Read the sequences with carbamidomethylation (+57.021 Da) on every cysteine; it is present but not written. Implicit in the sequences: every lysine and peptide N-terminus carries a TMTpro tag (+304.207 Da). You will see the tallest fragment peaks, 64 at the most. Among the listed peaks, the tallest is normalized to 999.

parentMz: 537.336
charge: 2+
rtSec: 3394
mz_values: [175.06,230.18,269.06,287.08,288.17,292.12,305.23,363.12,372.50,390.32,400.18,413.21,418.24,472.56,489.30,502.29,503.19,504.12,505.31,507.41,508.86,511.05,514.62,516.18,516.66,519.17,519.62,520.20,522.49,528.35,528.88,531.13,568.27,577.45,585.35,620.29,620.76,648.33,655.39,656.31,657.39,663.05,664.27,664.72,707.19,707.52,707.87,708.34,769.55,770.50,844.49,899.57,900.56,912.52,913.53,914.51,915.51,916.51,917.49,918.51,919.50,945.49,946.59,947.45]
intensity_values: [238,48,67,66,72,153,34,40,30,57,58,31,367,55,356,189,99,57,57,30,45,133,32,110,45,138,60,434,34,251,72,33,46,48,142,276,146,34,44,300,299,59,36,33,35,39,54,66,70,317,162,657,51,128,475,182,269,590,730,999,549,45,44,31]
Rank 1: LAPAIER
Reliability: fair, 80%
Other contenders: LAPALER [speculative, 20%]
Leucine and isoleucine cannot be told apart here.
Neutral mass: 1072.657 Da
Peak labels for the first candidate: 175.06 y(1), 287.08 y(2)-NH3, 390.32 a(1), 400.18 y(3)-NH3, 418.24 b(1), 489.30 b(2), 528.35 precursor-H2O²⁺, 585.35 y(5), 656.31 y(6), 770.50 b(5), 899.57 b(6), 900.56 b(6) isotope

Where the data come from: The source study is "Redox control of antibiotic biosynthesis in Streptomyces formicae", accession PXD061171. In terms of species, the sample is from Streptomyces formicae. Experimental condition: material: whole-cell biomass; medium: SFM agar; time: 5 days growth. Proteolytic enzyme: trypsin. Data were collected with CID fragmentation on Orbitrap Eclipse. Expect fragment mass errors of up to 0.5 m/z.